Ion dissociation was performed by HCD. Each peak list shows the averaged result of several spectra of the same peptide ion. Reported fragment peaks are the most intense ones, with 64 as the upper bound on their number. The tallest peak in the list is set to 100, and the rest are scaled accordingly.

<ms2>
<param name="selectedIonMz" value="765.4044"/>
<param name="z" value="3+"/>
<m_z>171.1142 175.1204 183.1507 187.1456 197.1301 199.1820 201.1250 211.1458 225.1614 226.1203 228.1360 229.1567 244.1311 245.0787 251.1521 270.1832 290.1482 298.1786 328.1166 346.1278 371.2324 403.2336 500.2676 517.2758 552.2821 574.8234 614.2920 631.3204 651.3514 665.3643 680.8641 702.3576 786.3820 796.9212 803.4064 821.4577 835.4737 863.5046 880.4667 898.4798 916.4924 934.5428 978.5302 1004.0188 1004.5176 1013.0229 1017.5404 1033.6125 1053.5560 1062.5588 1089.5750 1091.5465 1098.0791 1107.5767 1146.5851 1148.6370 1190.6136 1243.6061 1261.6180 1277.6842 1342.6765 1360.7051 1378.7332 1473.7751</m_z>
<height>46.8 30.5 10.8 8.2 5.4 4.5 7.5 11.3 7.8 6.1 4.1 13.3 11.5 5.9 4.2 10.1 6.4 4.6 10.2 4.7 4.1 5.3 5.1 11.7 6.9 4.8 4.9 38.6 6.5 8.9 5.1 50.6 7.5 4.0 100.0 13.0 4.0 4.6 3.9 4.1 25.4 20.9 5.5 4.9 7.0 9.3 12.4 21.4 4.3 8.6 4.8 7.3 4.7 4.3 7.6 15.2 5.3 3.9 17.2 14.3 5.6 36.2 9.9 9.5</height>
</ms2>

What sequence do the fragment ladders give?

A neutral mass of 2293.191 Da follows from the precursor at m/z 765.4044 with charge 3+.

Start at 19.018 (water plus a proton) and follow the y series from the C-terminus:
y1 175.1204: +156.1026 = R
y2 290.1482: +115.0278 = D
y3 403.2336: +113.0854 = L/I
y4 517.2758: +114.0422 = N
y5 631.3204: +114.0446 = N
y6 702.3576: +71.0372 = A
y7 803.4064: +101.0488 = T
y8 916.4924: +113.0860 = L/I
y9 1017.5404: +101.0480 = T
y10 1146.5851: +129.0447 = E
y11 1261.6180: +115.0329 = D
y13 1473.7751: +212.1571 = a gap consistent with L/I + V
Difference between MH+ and the last y ion: 820.42 = residues not identified by this step

b ions, from the N-terminus, starting at a proton (1.007):
b2 171.1142: +170.1069 = a gap consistent with A + V, or G + L/I
b3 270.1832: +99.0690 = V
b4 371.2324: +101.0492 = T
b 821.4577: +450.2253 = residues not identified by this step
b 934.5428: +113.0851 = L/I
b 1033.6125: +99.0697 = V
b 1148.6370: +115.0245 = D
b 1277.6842: +129.0472 = E
b 1378.7332: +101.0490 = T

So far the sequence reads [170.1069]VT[450.2253]LVDETLTANNLDR, with masses in place of the unread parts. L = Leu or Ile.

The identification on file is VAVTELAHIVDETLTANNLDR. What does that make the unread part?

Gap 170.1069 -> VA (170.106)
Gap 450.2253 -> ELAH (450.223)
The whole peptide comes to 2293.191 Da, against 2293.191 measured.

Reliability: high
Fragment annotation: 175.1204 is y1, 290.1482 is y2, 403.2336 is y3, 517.2758 is y4, 631.3204 is y5, 702.3576 is y6, 803.4064 is y7, 916.4924 is y8, 1017.5404 is y9, 1146.5851 is y10, 1261.6180 is y11, 1473.7751 is y13, 1013.0229 is y18(2+), 1062.5588 is y19(2+), 1098.0791 is y20(2+), 171.1142 is b2, 270.1832 is b3, 371.2324 is b4, 821.4577 is b8, 934.5428 is b9, 1033.6125 is b10, 1148.6370 is b11, 574.8234 is b11(2+), 1277.6842 is b12, 1378.7332 is b13, 614.2920 is y5-NH3, 786.3820 is y7-NH3, 898.4798 is y8-H2O, 1243.6061 is y11-H2O, 1342.6765 is y12-H2O, 1004.0188 is y18-H2O(2+), 1004.5176 is y18-NH3(2+), 1053.5560 is y19-H2O(2+), 880.4667 is b17-H2O(2+), 201.1250 is int. VT, 228.1360 is int. NL, 245.0787 is int. DE, 251.1521 is int. HI, 328.1166 is int. DET-H2O, 346.1278 is int. DET